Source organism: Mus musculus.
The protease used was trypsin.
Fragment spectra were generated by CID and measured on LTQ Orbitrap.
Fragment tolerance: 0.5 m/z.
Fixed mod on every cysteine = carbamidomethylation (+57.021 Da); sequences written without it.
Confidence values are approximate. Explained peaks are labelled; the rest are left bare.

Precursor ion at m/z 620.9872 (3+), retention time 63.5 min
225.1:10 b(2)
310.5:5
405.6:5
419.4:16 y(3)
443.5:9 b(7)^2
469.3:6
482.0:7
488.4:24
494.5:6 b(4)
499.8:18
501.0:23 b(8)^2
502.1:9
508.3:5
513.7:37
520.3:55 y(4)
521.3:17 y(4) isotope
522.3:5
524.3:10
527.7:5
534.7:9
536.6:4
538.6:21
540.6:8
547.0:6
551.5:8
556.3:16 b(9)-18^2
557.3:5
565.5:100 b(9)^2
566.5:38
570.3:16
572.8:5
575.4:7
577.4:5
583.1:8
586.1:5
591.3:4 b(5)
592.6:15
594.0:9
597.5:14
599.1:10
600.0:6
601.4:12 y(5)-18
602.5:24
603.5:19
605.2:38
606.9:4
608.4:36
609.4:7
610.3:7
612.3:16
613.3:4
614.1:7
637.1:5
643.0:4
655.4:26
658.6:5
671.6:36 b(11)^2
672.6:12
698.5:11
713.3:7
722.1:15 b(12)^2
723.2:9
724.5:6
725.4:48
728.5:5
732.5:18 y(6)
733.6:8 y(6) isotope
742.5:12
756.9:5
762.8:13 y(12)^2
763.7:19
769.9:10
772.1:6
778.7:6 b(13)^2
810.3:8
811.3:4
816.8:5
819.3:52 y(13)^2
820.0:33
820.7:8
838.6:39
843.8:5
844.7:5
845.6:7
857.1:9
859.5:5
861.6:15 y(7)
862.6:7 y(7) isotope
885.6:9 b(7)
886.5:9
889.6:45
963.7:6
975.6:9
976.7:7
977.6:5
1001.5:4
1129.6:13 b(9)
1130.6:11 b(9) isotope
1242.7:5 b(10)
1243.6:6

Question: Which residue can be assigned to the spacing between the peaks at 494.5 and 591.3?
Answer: The gap is 96.8, which matches proline (P), residue mass 97.1.

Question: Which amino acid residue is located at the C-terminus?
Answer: The residue is arginine (R).

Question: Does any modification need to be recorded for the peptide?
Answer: None to report.

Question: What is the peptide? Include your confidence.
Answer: SHIRPYMDEIVTLMR
Assignment confidence: confident

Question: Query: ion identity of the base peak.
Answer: Ion b(9)^2 is the peak at m/z 565.5: the first 9 residues (SHIRPYMDE), charge 2+.

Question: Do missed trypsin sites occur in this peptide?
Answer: Missed cleavages: none.

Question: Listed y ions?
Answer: y3, y4, y6, y7, y12 and y13.